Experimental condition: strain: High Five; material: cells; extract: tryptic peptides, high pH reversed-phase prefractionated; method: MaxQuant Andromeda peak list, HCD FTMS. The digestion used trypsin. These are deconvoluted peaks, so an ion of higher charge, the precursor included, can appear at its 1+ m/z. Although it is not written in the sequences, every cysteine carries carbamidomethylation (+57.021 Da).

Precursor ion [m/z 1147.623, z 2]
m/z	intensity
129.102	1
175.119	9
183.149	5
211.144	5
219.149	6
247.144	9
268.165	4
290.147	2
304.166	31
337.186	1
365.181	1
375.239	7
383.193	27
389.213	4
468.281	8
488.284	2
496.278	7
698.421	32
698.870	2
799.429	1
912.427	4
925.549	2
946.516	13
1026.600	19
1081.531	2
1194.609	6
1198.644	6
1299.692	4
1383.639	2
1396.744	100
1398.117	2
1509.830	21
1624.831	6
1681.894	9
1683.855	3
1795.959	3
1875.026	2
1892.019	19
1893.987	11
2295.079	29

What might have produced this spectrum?
VFGVPLGDLPTGDTNIPIVVDR - very high, 99%

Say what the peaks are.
[(1396.744, "y13"), (698.421, "y6"), (304.166, "b3"), (383.193, "int. PLGD"), (1509.830, "y14"), (1892.019, "y18"), (1026.600, "y9"), (946.516, "y18++"), (247.144, "b2"), (175.119, "y1"), (496.278, "int. PLGDL"), (219.149, "a2"), (1198.644, "y11"), (183.149, "int. PL-CO"), (211.144, "int. PL"), (389.213, "y3"), (1299.692, "y12"), (268.165, "int. PLG"), (698.870, "y13++"), (290.147, "y2"), (488.284, "y4"), (925.549, "y8")]

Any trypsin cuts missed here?
It has none.

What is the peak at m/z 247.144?
The m/z 247.144 peak is b2, meaning the first 2 residues (VF), charge 1+.

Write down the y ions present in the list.
y1, y2, y3, y4, y6, y8, y9, y11, y12, y13, y14 and y18.